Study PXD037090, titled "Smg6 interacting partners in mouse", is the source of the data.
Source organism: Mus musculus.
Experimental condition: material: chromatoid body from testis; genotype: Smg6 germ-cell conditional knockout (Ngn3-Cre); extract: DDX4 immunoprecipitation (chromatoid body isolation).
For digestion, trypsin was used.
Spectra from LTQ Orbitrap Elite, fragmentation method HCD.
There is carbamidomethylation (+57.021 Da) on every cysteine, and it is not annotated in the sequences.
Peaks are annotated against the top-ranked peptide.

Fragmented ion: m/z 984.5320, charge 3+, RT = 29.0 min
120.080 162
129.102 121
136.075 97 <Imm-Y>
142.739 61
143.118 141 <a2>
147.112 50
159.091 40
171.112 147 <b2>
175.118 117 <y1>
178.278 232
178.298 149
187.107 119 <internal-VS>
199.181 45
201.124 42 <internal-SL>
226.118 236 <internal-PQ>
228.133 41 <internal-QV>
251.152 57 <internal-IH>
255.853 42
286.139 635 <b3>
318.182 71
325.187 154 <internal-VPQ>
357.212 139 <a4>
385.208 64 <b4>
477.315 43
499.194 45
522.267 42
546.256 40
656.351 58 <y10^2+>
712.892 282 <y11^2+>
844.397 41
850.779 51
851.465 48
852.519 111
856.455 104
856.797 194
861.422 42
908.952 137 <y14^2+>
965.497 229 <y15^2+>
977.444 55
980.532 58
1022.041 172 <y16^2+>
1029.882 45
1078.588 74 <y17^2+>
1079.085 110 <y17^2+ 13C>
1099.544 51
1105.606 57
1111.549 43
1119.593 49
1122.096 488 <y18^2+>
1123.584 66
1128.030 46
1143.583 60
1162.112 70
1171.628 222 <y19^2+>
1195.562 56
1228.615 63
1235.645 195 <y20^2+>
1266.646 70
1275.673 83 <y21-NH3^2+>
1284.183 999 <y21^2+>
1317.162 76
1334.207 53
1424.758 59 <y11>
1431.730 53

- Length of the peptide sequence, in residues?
  A total of 25 residues.

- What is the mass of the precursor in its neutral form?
  2950.574 Da, obtained as 3 × (m/z − 1.00728).

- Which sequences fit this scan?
  GLDVPQVSLIINYDLPNNRELYIHR (0.99)

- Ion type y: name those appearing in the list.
  y1, y10, y11, y14, y15, y16, y17, y18, y19, y20 and y21.

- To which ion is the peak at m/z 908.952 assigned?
  The ion y14^2+ gives the peak at m/z 908.952; it corresponds to the last 14 residues (NYDLPNNRELYIHR), charge 2+.

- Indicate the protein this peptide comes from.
  Eukaryotic initiation factor 4A-III (Eif4a3, Q91VC3), residues 340 to 364 (not unique: other genes encoding it, 2).